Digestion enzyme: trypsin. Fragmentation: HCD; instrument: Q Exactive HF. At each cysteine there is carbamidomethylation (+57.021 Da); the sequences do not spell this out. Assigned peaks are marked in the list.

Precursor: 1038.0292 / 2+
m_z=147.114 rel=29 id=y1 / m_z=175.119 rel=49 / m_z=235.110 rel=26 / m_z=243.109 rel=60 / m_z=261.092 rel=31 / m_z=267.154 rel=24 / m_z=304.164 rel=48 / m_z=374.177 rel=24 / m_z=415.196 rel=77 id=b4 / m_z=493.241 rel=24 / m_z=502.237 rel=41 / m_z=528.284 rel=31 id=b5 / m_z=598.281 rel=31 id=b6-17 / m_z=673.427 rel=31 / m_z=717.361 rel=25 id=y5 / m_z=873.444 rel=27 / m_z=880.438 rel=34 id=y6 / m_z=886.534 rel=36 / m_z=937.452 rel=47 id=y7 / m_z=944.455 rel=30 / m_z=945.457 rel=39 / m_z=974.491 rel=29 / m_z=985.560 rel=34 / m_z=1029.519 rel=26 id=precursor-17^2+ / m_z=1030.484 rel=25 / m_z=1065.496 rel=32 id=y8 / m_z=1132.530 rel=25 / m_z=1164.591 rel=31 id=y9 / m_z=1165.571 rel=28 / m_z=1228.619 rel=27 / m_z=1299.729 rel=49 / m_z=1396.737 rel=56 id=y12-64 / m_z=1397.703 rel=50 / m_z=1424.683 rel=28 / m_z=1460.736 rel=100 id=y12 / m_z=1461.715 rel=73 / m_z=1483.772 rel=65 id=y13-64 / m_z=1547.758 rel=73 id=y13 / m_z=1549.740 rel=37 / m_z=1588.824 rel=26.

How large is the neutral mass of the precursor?
Take the m/z, subtract 1.00728, multiply what remains by 2, and you get 2074.044 Da.

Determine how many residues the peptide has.
It has 18 residues.

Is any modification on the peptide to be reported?
Yes, this peptide has oxidation on M15.

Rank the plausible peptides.
ATNQISPAQVQGYFM[Oxidation]LYK
Probability correct: 0.99